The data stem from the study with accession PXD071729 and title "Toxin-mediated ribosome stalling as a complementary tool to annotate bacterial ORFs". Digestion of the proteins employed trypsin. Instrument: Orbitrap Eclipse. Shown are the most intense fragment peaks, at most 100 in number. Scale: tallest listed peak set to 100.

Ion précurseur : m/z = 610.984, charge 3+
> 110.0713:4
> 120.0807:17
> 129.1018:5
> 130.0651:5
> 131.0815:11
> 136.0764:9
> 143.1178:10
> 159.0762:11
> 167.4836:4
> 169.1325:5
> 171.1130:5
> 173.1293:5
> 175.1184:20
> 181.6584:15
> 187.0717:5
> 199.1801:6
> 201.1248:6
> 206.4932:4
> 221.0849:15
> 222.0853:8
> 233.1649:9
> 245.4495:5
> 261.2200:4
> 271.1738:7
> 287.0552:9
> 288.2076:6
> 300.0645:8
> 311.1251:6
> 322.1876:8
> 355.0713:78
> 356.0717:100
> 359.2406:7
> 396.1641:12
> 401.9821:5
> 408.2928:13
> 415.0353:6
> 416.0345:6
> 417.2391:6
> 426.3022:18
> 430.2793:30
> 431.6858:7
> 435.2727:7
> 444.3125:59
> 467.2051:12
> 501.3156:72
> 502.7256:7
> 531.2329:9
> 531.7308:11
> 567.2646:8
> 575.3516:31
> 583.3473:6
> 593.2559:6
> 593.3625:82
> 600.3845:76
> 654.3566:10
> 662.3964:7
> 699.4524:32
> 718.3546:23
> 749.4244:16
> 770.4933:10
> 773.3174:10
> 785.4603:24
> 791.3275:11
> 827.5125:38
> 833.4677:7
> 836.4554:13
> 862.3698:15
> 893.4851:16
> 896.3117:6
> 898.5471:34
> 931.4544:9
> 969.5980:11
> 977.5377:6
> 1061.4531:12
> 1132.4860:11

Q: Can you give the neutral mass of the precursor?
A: Applying (m/z − 1.00728) × 3 yields 1829.930 Da.

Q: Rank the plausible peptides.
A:
1) SAGELDAM[+15.9949]AAAGAVVAAALR, 99%

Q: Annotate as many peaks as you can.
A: 600.3845 is y6, 501.3156 is y5, 827.5125 is y9, 898.5471 is y10, 699.4524 is y7, 430.2793 is y4, 175.1184 is y1, 862.3698 is b9, 1061.4531 is b12, 159.0762 is b2, 969.5980 is y11, 1132.4860 is b13, 791.3275 is b8, 131.0815 is a2, 770.4933 is y8, 773.3174 is b8-H2O, 271.1738 is y2-NH3, 359.2406 is y3, 583.3473 is y6-NH3, 288.2076 is y2

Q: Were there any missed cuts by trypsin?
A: No site was missed.

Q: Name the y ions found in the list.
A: y1, y2, y3, y4, y5, y6, y7, y8, y9, y10 and y11.

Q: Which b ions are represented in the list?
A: b2, b8, b9, b12 and b13.

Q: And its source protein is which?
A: Methionine aminopeptidase 1 (map-1, P9WK21), residues 17 to 36.